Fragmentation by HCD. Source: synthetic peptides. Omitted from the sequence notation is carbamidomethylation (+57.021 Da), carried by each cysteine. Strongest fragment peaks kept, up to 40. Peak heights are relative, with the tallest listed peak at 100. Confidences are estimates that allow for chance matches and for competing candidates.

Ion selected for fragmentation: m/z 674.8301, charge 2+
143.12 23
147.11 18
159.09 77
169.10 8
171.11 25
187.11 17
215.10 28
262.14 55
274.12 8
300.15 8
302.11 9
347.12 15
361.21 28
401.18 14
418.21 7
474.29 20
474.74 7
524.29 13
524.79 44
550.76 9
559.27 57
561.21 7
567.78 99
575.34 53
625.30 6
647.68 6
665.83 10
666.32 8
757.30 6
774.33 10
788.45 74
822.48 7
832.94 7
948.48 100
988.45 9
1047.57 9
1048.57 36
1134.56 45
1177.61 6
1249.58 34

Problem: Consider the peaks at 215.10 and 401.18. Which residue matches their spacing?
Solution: It works out to 186.08, which fits tryptophan (W) (residue mass 186.08).

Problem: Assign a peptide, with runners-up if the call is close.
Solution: VDWCNVTLVDK (very high)

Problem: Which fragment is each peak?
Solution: 948.48 (y8) | 567.78 (y9^2+) | 159.09 (immonium W) | 788.45 (y7) | 559.27 (y9-NH3^2+) | 262.14 (y2) | 575.34 (y5) | 1134.56 (y9) | 1249.58 (y10) | 361.21 (y3) | 215.10 (b2) | 474.29 (y4) | 147.11 (y1) | 187.11 (a2) | 347.12 (internal WC) | 401.18 (b3) | 665.83 (precursor-H2O^2+) | 302.11 (internal DW) | 988.45 (b8) | 666.32 (precursor-NH3^2+) | 274.12 (internal DW-CO) | 474.74 (y8^2+) | 561.21 (b4) | 625.30 (y10^2+)